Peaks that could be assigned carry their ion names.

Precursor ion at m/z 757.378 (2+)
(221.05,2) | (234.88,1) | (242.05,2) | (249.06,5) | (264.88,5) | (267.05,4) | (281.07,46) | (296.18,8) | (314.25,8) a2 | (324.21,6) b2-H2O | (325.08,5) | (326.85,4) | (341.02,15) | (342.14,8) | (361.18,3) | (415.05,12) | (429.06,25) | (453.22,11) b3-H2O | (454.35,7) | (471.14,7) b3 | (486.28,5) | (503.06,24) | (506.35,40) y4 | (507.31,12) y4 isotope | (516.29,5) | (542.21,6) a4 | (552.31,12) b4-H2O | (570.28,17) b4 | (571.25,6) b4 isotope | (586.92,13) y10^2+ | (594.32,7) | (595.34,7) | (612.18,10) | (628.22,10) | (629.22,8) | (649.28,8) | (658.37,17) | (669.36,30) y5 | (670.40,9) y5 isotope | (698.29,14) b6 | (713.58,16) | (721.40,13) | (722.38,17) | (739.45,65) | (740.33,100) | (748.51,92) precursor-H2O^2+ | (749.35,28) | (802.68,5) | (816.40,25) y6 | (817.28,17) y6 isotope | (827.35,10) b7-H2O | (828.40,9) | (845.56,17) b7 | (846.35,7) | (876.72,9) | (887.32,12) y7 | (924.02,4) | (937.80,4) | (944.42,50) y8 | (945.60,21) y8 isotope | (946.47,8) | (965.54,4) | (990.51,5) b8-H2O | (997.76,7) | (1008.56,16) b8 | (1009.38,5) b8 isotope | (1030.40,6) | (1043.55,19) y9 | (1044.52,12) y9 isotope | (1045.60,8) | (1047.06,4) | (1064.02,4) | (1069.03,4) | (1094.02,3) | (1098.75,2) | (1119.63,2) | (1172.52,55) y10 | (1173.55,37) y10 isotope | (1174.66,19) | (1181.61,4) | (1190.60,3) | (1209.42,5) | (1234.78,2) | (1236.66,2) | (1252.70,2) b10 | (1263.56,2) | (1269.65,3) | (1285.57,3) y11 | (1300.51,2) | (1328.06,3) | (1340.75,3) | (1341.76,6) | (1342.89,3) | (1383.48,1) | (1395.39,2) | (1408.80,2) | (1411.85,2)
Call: [Acetyl]-WIEVGAFYPFSR, 70%
Precursor neutral mass: 1512.741 Da

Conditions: The biological material was derived from Arabidopsis thaliana. Digestion: trypsin. Data were collected on LTQ Orbitrap Velos. Low-resolution MS/MS; allow 0.5 m/z on fragment masses.